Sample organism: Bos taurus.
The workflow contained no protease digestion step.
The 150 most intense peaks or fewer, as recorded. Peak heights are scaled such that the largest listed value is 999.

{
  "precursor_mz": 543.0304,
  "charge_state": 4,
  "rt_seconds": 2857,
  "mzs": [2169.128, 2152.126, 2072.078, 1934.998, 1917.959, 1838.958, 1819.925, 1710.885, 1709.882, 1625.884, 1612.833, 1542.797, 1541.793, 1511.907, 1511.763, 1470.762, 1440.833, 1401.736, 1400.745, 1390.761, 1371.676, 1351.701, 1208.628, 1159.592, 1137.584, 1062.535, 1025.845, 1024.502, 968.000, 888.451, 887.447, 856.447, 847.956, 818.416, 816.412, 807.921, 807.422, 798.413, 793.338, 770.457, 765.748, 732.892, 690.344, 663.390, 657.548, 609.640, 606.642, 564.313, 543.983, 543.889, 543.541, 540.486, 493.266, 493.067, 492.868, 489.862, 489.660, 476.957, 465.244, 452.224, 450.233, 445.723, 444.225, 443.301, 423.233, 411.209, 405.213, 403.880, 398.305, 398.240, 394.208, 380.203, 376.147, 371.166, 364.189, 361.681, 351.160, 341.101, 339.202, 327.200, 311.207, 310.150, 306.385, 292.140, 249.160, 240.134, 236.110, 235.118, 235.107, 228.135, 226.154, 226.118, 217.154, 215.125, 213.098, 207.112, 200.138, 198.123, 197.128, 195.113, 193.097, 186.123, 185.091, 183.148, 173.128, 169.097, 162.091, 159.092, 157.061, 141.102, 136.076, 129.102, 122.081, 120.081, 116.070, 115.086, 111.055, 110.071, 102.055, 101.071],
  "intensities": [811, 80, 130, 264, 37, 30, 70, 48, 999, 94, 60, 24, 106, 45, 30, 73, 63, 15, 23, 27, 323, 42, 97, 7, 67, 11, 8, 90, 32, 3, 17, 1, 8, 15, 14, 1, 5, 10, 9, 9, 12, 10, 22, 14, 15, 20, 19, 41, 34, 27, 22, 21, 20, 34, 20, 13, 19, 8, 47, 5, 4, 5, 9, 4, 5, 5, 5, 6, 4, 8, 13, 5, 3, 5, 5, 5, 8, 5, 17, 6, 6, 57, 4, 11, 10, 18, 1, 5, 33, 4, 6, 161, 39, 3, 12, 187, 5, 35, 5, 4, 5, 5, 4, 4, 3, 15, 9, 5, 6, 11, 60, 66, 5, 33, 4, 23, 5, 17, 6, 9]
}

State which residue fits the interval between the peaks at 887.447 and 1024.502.
The gap equals 137.055 and corresponds to histidine (H), which has a residue mass of 137.059.

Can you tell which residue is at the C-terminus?
G, glycine.

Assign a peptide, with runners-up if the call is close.
SFPQPAAVYAIHAHQQLPHG
Reliability: 0.99

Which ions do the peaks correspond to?
y16	1709.882
y12	1371.676
y18	1934.998
a2	207.112
internal PQ	226.118
y14	1541.793
y11	1208.628
y9	1024.502
y13	1470.762
y10	1137.584
y15	1612.833
immonium Y	136.076
y3	310.150
y16 13C	1710.885
internal PQPAA	465.244
internal PQPAAV	564.313
y18-NH3	1917.959
internal PQ-CO	198.123
immonium F	120.081
b2	235.107
y18++	968.000
y14 13C	1542.797
internal PAA	240.134
immonium H	110.071
y8	887.447
internal QLP	339.202
internal PA	169.097
y7	816.412
internal PQPA	394.208
y2	213.098
y3-H2O	292.140
internal PA-CO	141.102
b8	798.413
y8++	444.225
immonium Q	101.071
y4	423.233
internal PH	235.118
internal AAVY	405.213
y8 13C	888.451
b2 13C	236.110

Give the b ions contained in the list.
b2 and b8.

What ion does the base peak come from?
Peak m/z 1709.882 -> y16: the last 16 residues (PAAVYAIHAHQQLPHG), charge 1+.

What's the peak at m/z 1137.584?
The signal at m/z 1137.584 is annotated y10: the last 10 residues (IHAHQQLPHG), charge 1+.